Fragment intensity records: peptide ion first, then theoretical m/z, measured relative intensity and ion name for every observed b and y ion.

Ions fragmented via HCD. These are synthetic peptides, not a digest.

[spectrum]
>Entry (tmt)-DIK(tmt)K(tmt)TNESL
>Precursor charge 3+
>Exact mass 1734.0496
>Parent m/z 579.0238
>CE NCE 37
# mz,Abundance,Annotation
132.102,10,y1
219.134,10,y2
345.197,95,b1
408.273,10,b3²⁺
458.281,15,b2
639.395,30,y7²⁺
694.447,10,b6²⁺
695.937,100,y8²⁺
758.969,15,b7²⁺
920.525,10,y6

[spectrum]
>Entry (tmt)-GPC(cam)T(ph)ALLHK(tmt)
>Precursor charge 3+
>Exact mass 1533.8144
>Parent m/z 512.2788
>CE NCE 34
# mz,Abundance,Annotation
257.171,100,y2²⁺
287.192,4,b1
313.713,34,y3²⁺
370.255,6,y4²⁺
376.276,64,y1
405.774,7,y5²⁺
513.335,89,y2
544.275,3,b3
626.419,23,y3
739.503,5,y4
796.326,4,b5
909.410,5,b6
1022.494,2,b7

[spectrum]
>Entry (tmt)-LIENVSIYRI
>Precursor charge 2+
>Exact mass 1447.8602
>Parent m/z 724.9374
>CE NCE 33
# mz,Abundance,Annotation
343.254,100,b1
456.338,50,b2
585.381,25,b3
659.390,100,b9²⁺
699.424,25,b4
864.494,25,y7
885.524,50,b6
993.536,25,y8
998.608,25,b7
1106.620,50,y9

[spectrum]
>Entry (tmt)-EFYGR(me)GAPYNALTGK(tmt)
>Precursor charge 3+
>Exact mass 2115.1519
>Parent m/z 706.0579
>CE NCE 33
# mz,Abundance,Annotation
359.213,23,b1
376.276,14,y1
433.297,56,y2
448.745,11,b5²⁺
477.256,5,b6²⁺
506.281,6,b2
512.774,16,b7²⁺
534.345,100,y3
546.816,16,y8²⁺
642.832,11,b9²⁺
647.429,46,y4
669.345,7,b3
699.854,41,b10²⁺
718.466,27,y5
724.415,7,y12²⁺
726.366,8,b4
735.372,50,b11²⁺
791.914,32,b12²⁺
805.946,7,y13²⁺
832.509,14,y6
842.438,18,b13²⁺
870.949,4,b14²⁺
879.480,23,y14²⁺
1024.541,5,b7
1092.625,7,y8
1220.684,5,y10
1582.822,4,b12